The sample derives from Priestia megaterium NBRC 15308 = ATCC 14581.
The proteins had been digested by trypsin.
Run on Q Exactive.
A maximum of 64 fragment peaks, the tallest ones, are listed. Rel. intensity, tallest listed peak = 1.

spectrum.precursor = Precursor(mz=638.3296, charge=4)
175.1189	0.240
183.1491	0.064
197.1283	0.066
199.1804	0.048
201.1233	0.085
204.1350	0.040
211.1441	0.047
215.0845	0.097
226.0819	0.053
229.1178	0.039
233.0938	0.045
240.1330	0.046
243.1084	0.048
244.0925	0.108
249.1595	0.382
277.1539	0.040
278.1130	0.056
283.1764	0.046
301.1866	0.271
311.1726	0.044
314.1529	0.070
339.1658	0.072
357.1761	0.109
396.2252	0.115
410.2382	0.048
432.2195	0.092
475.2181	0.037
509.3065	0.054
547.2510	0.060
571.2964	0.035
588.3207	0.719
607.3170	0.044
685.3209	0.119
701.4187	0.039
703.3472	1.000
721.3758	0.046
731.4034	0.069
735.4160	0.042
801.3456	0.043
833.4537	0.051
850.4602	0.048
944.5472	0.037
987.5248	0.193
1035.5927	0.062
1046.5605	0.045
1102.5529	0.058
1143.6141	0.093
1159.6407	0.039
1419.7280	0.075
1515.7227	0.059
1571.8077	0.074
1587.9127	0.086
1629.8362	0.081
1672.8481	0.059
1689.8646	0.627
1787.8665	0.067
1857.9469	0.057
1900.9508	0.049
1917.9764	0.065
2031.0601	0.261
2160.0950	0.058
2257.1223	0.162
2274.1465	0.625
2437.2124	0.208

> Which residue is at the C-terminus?
R = arginine.

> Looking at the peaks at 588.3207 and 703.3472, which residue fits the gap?
The peaks are 115.0265 apart, matching aspartate (D) with residue mass 115.0269.

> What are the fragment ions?
175.1189: y1
432.2195: y3
588.3207: y4
703.3472: y5
1143.6141: y9
1419.7280: y11
1689.8646: y13
1917.9764: y15
2031.0601: y16
2160.0950: y17
2274.1465: y18
2437.2124: y19
277.1539: b2
571.2964: y4-NH3
801.3456: y6-NH3
1672.8481: y13-NH3
1787.8665: y14-NH3
1900.9508: y15-NH3
2257.1223: y18-NH3
249.1595: a2
201.1233: internal LD-CO
226.0819: internal NE-H2O
229.1178: internal LD
244.0925: internal NE
278.1130: internal YN
339.1658: internal NEL-H2O
357.1761: internal NEL

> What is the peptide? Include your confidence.
1) LYNELLDNRFEVLLDDRQER: confident, 99%

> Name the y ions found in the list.
y1, y3, y4, y5, y9, y11, y13, y15, y16, y17, y18 and y19.

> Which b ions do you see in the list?
b2.

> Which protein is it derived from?
Proline--tRNA ligase (proS, A0A0B6ACI4), residues 490 to 509.